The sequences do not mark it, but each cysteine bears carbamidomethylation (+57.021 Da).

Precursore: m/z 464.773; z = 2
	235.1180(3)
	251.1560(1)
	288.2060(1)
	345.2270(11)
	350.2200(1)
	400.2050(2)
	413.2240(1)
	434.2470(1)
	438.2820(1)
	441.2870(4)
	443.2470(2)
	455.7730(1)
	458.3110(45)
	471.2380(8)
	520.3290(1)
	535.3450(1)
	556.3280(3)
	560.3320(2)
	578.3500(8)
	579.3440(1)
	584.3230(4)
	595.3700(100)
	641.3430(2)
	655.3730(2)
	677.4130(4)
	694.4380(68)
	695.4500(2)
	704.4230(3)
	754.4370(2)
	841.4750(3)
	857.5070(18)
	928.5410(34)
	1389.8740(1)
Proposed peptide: AYVHLGLR (99%)
PTMs: none | Theoretical neutral mass: 927.5290 Da | Cleavages seen: 7 of 7 | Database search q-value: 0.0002
Peak labels: 288.2060 (y2) | 345.2270 (y3) | 350.2200 (int(VHL)) | 441.2870 (y4-NH3) | 455.7730 (parent-H2O++) | 458.3110 (y4) | 471.2380 (b4) | 556.3280 (a5) | 578.3500 (y5-NH3) | 584.3230 (b5) | 595.3700 (y5) | 641.3430 (b6) | 677.4130 (y6-NH3) | 694.4380 (y6) | 754.4370 (b7) | 857.5070 (y7) | 928.5410 (parent)

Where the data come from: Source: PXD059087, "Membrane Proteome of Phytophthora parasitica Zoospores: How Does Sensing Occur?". This one is from Phytophthora nicotianae. Sample details: material: zoospore flagella membrane fraction; time: zoospore stage; medium: V8 liquid medium, then 2% water agar for 7 days, zoospores released in water; extract: membrane-enriched (Mem-PER), SDS-PAGE gel band in-gel tryptic digest. Proteins were subjected to digestion with trypsin. Acquired on timsTOF Pro.